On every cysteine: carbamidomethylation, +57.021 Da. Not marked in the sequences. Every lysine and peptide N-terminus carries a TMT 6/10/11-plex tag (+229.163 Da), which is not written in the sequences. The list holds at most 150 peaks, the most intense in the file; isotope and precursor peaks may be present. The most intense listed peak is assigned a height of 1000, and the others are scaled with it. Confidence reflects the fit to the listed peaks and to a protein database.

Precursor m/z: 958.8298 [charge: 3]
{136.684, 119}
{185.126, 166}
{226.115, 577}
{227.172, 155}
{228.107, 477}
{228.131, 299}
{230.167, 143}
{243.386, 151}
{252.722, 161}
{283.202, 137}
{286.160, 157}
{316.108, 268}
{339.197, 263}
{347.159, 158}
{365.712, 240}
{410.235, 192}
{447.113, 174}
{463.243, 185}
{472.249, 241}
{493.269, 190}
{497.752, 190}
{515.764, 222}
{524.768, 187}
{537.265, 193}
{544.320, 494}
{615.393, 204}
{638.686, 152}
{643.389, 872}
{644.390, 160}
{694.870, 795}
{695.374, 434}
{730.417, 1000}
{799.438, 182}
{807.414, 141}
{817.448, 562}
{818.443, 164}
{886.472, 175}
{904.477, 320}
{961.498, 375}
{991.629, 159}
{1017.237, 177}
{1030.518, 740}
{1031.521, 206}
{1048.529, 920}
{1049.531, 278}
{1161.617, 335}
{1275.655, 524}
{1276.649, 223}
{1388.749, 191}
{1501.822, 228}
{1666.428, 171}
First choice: LSNVSSSGSINLLESPQLATLAEDVT [90%]
Modified residues: only the fixed ones; Chemical formula: C120[13C]4H209N30[15N]O46; Mass error: -13.8 ppm; Bonds covered: 11 of 25; From protein: Microtubule-associated protein 2 (Map2, P20357); Residues: 1795-1820; Taxon: Mus musculus; Neutral mass: 2873.468 Da; Cleavage: one end was not made by the enzyme; Order taken from the database: L1-N3, E14-T26
Marked peaks: 185.126 is int. LA, 226.115 is int. PQ, 227.172 is int. LL, 228.131 is int. IN, 230.167 is tag ion, 316.108 is int. AED, 339.197 is int. PQL, 410.235 is int. PQLA, 544.320 is b(3), 615.393 is a(4), 643.389 is b(4), 644.390 is b(4) M+1, 730.417 is b(5), 799.438 is b(6)-H2O, 817.448 is b(6), 886.472 is b(7)-H2O, 904.477 is b(7), 961.498 is b(8), 1030.518 is b(9)-H2O, 1031.521 is b(9)-H2O M+1, 1048.529 is b(9), 1049.531 is b(9) M+1, 1161.617 is b(10), 1275.655 is b(11), 1276.649 is b(11) M+1, 1388.749 is b(12), 1501.822 is b(13)

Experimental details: Organism(s): Mus musculus. The protease here was trypsin. Instrument: Orbitrap Exploris 240 (fragmentation by HCD).